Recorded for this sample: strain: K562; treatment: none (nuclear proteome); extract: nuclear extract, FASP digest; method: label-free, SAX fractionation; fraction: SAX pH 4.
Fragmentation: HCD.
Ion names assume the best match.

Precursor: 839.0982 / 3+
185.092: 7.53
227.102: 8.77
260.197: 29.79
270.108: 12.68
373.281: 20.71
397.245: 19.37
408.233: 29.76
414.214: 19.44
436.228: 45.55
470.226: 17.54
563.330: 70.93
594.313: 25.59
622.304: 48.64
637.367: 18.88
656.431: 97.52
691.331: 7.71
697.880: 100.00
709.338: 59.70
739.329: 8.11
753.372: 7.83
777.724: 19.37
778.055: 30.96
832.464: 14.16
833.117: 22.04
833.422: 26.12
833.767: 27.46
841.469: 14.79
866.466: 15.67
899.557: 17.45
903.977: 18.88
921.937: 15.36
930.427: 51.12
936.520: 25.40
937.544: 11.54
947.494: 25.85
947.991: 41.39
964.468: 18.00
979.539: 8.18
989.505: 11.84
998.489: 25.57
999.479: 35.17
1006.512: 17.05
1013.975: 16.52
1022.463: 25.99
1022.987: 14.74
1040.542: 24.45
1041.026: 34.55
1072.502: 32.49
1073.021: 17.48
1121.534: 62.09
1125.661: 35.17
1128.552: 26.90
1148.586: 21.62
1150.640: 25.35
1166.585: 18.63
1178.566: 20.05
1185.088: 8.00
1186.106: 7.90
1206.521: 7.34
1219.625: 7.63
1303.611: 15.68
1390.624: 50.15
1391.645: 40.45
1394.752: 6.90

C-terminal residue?
The residue is lysine (K).

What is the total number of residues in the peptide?
Residue count: 24.

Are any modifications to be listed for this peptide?
Modifications to report: none.

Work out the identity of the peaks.
260.197 is y2, 373.281 is y3, 656.431 is y6, 899.557 is y8, 1125.661 is y10, 563.330 is y10^2, 1394.752 is y13, 697.880 is y13^2, 903.977 is y17^2, 947.494 is y18^2, 1040.542 is y19^2, 777.724 is y22^3, 436.228 is b5, 622.304 is b6, 709.338 is b7, 1006.512 is b10, 1121.534 is b11, 1178.566 is b12, 1390.624 is b14, 930.427 is b18^2, 1022.463 is b20^2, 1128.552 is b22^2, 1185.088 is b23^2, 691.331 is b7-18, 1013.975 is b20-17^2, 408.233 is a5, 594.313 is a6, 833.422 is p-17^3, 185.092 is int. SP, 227.102 is int. PE, 270.108 is int. DGP, 397.245 is int. PSVL, 470.226 is int. DPEK, 778.055 is y22^3 iso1, 947.991 is y18^2 iso1

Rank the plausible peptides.
AIGGHWSPSLDGPDPEKDPSVLIK, probability 99%